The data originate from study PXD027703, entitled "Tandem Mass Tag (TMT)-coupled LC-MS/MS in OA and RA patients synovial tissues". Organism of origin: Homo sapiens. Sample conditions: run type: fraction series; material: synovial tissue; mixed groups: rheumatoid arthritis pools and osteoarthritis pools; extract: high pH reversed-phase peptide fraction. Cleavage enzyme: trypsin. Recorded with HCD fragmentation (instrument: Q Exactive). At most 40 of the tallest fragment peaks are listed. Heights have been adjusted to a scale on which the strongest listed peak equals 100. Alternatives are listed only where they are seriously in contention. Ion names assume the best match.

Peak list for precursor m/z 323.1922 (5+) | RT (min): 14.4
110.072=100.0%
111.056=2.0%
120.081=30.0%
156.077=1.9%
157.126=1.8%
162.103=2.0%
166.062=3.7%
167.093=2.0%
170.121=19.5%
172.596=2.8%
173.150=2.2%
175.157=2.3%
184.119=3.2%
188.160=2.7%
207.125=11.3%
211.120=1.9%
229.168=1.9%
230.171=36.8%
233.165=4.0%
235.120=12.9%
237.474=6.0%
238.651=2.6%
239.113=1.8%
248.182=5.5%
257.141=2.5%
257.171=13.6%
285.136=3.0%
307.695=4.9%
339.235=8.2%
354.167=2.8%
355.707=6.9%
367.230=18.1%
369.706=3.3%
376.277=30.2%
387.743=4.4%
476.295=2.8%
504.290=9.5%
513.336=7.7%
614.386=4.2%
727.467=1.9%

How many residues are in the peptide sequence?
Its length is 9 residues.

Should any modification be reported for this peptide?
Yes. What should be reported: a TMT 6/10/11-plex tag on the N-terminus and a TMT 6/10/11-plex tag on K9.

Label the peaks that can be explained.
110.072 (immonium H) | 120.081 (immonium F) | 184.119 (b1++) | 207.125 (internal-HP-CO) | 211.120 (internal-TH-CO) | 230.171 (tag ion) | 235.120 (internal-HP) | 239.113 (internal-TH) | 257.141 (internal-HF-CO) | 257.171 (y2++) | 285.136 (internal-HF) | 307.695 (y3++) | 339.235 (a1) | 367.230 (b1) | 369.706 (b4++) | 376.277 (y1) | 476.295 (a2) | 504.290 (b2) | 513.336 (y2) | 614.386 (y3) | 727.467 (y4)

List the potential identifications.
[TMT6plex]-HHPHFLTHK[TMT6plex]
Posterior probability: 99%

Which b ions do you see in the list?
b1, b2 and b4.

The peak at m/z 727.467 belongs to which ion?
m/z 727.467: y4, the last 4 residues (LTHK), charge 1+.

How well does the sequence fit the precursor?
The m/z calculates to 323.1913, so the error is +2.9 ppm.